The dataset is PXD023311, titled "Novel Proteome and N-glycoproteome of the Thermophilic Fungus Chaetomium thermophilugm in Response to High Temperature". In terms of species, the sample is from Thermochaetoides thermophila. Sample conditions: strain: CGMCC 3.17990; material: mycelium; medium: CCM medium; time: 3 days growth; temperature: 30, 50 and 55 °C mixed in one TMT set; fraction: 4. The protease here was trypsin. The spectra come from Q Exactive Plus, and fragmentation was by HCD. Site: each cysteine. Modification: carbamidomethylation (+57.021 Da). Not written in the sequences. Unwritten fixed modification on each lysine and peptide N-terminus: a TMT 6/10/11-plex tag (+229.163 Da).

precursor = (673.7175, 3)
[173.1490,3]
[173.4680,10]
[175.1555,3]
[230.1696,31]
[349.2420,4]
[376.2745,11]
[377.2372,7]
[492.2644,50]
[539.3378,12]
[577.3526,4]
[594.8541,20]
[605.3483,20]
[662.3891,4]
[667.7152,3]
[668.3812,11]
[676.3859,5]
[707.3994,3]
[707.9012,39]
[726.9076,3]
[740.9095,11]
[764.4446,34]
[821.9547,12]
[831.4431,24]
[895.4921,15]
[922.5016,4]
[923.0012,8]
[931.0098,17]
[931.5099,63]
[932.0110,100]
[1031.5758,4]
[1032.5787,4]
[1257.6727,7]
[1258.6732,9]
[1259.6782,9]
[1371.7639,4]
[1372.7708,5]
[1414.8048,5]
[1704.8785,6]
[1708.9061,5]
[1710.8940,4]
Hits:
1. FDIPEKYEYK, confident, 99%
PTMs: only the fixed ones
Share of listed intensity explained: 51%
Bond coverage: 8 of 9
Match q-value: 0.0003
Observed mass: 2018.131 Da
Residues whose order the peaks leave open: P4-E5
Interpreted peaks:
- 376.2745: y1
- 539.3378: y2
- 668.3812: y3
- 1414.8048: y7
- 707.9012: y7²⁺
- 764.4446: y8²⁺
- 821.9547: y9²⁺
- 377.2372: b1
- 492.2644: b2
- 605.3483: b3
- 831.4431: b5
- 594.8541: b6²⁺
- 676.3859: b7²⁺
- 740.9095: b8²⁺
- 349.2420: a1
- 577.3526: a3
- 667.7152: precursor-H2O³⁺
- 230.1696: whole tag